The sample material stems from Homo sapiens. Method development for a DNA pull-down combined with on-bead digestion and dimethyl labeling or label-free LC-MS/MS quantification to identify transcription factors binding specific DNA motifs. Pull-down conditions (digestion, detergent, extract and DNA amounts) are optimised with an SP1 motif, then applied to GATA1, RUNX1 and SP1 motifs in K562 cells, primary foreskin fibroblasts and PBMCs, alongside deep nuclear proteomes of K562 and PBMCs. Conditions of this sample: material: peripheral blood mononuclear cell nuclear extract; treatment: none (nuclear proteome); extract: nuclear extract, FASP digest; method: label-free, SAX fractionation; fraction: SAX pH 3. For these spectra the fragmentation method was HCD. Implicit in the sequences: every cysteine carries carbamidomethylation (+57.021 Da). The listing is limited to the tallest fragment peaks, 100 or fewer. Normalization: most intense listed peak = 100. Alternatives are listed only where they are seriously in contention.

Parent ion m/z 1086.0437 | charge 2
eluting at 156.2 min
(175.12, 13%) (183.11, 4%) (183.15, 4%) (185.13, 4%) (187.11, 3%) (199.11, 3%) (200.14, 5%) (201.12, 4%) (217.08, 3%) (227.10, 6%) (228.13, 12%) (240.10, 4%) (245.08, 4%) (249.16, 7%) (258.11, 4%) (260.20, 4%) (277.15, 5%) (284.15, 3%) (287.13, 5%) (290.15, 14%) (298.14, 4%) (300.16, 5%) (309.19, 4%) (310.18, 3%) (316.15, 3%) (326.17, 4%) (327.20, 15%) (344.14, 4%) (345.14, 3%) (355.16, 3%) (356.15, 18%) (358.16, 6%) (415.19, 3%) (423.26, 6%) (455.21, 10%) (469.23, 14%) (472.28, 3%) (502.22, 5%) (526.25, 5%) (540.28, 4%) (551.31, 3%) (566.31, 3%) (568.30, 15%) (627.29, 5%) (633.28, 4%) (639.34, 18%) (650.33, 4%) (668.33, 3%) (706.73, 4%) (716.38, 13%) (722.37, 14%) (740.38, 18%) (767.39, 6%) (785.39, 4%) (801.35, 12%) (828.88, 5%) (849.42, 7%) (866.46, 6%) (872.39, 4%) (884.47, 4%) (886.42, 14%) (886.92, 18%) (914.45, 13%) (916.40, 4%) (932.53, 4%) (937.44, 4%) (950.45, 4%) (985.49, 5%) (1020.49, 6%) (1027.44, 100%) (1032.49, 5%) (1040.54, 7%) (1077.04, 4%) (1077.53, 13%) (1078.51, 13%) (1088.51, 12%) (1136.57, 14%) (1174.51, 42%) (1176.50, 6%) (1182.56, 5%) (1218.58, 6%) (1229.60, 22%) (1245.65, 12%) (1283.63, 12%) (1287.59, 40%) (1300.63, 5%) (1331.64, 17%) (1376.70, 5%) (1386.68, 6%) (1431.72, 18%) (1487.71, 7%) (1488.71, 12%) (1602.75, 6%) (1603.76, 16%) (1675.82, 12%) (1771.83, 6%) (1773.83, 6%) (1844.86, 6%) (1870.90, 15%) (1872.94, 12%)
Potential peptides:
1) QVVLEDTVLFPEGGGQPDDR, 90%
Modified residues: none
Molecular formula: C94H147N25O34
Theoretical neutral mass: 2170.0542 Da
Mass error: +8.6 ppm
Explained intensity: 38%
Bond coverage: 12 of 19
Protein match: Alanyl-tRNA editing protein Aarsd1 (AARSD1, Q9BTE6)
Residues: 42-61
Species: Homo sapiens
Precursor neutral mass: 2170.073 Da
Explained peaks:
  175.12 y1
  290.15 y2
  502.22 y4
  801.35 y8
  1027.44 y10
  1174.51 y11
  1287.59 y12
  1487.71 y14
  1602.75 y15
  1844.86 y17
  228.13 b2
  327.20 b3
  785.39 b7
  884.47 b8
  309.19 b3-H2O
  310.18 b3-NH3
  423.26 b4-NH3
  767.39 b7-H2O
  866.46 b8-H2O
  200.14 a2
  1077.04 p-H2O^2
  1077.53 p-NH3^2
  358.16 internal-LED
  1488.71 y14+i